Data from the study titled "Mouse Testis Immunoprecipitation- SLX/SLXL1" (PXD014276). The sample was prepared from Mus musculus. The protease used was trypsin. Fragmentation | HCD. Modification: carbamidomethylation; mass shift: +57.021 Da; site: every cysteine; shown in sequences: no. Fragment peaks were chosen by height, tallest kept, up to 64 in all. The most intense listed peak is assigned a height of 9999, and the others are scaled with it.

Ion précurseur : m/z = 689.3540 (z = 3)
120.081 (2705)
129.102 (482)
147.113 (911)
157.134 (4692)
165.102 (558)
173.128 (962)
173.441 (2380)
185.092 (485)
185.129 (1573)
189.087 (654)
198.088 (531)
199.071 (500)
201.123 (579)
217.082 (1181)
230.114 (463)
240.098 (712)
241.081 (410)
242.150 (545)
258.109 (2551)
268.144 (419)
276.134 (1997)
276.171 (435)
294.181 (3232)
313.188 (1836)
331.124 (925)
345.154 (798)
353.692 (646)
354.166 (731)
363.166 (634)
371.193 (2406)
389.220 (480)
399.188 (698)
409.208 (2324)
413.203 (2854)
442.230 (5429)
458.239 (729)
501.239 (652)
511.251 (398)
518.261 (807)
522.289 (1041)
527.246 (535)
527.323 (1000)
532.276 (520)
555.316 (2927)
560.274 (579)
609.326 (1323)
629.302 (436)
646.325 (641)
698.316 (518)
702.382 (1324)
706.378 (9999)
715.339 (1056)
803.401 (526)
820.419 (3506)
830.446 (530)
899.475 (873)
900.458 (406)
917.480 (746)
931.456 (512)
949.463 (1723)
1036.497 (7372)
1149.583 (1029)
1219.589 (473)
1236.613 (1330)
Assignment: AIQEIFQSISENPSIDFK
Estimated confidence: 0.99
Mods: none
Monoisotopic mass: 2065.0368 Da
Explained intensity: 87%
Backbone bonds with an ion: 16 of 17
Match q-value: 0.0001
Protein match: Kinesin-like protein KIF27 (Kif27, Q7M6Z4)
Position in protein: 113-130
Precursor neutral mass: 2065.040 Da
Residues the ladder does not order: A1-I2
Peak labels: 120.081 is immonium F, 129.102 is y1-H2O, 147.113 is y1, 157.134 is a2, 173.128 is internal SI-CO, 185.092 is internal PS, 185.129 is b2, 189.087 is internal SE-CO, 199.071 is internal SE-H2O, 201.123 is internal SI, 217.082 is internal SE, 230.114 is internal QE-CO, 240.098 is internal QE-H2O, 242.150 is internal IQ, 258.109 is internal QE, 276.134 is internal FQ, 276.171 is y2-H2O, 294.181 is y2, 313.188 is b3, 331.124 is internal SEN, 345.154 is internal FQS-H2O, 353.692 is y6++, 363.166 is internal FQS, 371.193 is internal IQE, 389.220 is internal IFQ, 409.208 is y3, 413.203 is internal PSID, 442.230 is b4, 518.261 is internal QEIF, 522.289 is y4, 527.323 is a5, 555.316 is b5, 560.274 is internal PSIDF, 609.326 is y5, 702.382 is b6, 706.378 is y6, 803.401 is y7-NH3, 820.419 is y7, 830.446 is b7, 900.458 is b8-NH3, 917.480 is b8, 931.456 is y8-H2O, 949.463 is y8, 1036.497 is y9, 1149.583 is y10, 1219.589 is y11-NH3, 1236.613 is y11